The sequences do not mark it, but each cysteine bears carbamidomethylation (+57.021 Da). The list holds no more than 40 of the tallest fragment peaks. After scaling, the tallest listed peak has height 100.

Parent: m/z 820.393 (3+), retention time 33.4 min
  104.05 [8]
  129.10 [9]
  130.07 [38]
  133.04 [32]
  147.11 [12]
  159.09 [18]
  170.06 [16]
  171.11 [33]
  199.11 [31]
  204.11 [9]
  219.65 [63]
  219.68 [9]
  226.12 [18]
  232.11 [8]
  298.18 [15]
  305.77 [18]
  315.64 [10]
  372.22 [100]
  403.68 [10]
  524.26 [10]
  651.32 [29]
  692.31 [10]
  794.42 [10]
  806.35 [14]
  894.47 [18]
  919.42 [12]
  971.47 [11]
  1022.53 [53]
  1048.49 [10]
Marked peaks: 147.11 is y1 +K; 372.22 is y3 +PQ; 894.47 is y8; 1022.53 is y10 +GA; 199.11 is b2 +TP; 298.18 is b3 +V; 692.31 is b6 +SCF; 806.35 is b7 +N; 919.42 is b8 +I; 129.10 is y1-H2O; 171.11 is a2; 226.12 is internal PQ; 104.05 is immonium M; 133.04 is immonium C(cam)
Top candidate: TPVSCFNIQMCVGATGHNIPQK
Confidence in the match: very likely, 90%
Monoisotopic mass: 2458.1556 Da | Matched intensity: 58% | Bonds covered: 9 of 21 | Residues the ladder does not order: T1-P2, S4-F6, Q9-V12, G13-A14, T15-I19, P20-Q21

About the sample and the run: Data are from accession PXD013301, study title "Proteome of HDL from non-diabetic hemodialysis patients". The sample was taken from Homo sapiens. The sample: material: HDL from plasma; clinical group: healthy control (potential kidney donor). The sample was digested using trypsin. For these measurements the instrument was Q Exactive.